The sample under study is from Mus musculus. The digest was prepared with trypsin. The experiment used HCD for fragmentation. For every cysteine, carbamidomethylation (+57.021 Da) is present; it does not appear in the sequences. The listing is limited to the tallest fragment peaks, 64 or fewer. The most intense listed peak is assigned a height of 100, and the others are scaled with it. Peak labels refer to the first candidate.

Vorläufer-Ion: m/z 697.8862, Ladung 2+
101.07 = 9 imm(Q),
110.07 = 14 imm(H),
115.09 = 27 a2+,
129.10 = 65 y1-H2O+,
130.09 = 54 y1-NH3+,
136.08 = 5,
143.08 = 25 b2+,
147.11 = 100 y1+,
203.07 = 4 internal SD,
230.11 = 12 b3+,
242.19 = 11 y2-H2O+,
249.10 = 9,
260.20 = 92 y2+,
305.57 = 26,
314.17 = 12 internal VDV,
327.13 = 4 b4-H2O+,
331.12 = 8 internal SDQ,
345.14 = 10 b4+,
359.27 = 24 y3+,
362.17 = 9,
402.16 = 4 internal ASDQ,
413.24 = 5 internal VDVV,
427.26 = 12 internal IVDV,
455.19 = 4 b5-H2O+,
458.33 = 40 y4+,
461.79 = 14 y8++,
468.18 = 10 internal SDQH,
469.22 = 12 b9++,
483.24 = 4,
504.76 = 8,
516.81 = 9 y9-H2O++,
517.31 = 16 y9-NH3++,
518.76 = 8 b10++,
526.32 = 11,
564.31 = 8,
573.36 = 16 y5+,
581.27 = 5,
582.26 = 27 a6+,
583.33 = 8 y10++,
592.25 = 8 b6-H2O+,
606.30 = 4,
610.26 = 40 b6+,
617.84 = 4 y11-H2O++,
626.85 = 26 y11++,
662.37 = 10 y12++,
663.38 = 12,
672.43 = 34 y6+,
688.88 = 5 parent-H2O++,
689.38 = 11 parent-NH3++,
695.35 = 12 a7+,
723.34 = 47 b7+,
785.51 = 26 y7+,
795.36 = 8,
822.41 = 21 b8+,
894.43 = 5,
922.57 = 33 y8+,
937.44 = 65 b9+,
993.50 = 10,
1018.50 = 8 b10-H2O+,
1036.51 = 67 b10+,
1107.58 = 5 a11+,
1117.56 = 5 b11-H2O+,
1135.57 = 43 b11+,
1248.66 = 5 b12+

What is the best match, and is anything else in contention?
AASDQHIVDVVLK (confidence 0.99)

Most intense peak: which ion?
For m/z 147.11, the assignment is y1+: the last residue (K), charge 1+.